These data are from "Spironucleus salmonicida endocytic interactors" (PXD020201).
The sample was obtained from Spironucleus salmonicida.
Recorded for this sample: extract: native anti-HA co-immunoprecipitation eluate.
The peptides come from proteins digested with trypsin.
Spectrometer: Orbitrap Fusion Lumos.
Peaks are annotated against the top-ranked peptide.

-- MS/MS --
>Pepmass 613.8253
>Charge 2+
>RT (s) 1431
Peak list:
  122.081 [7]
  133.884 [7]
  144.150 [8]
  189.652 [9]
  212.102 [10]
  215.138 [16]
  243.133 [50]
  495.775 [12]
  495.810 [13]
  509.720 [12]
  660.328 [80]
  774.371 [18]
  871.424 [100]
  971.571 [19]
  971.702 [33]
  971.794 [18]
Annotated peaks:
mz,ion
660.328,y6
774.371,y7 +N
871.424,y8 +P
243.133,b2 +IE
215.138,a2
212.102,internal PN
Candidate sequences:
1. IELPNPTAESR (0.90)
Formula: C52H87N15O19; Precursor mass error: +4.7 ppm; Bond coverage: 4 of 10; Protein match: 26S protease regulatory subunit 8 (SS50377_15189, V6LK21); Protein positions: 298-308; Taxon: Spironucleus salmonicida; Precursor neutral mass: 1225.636 Da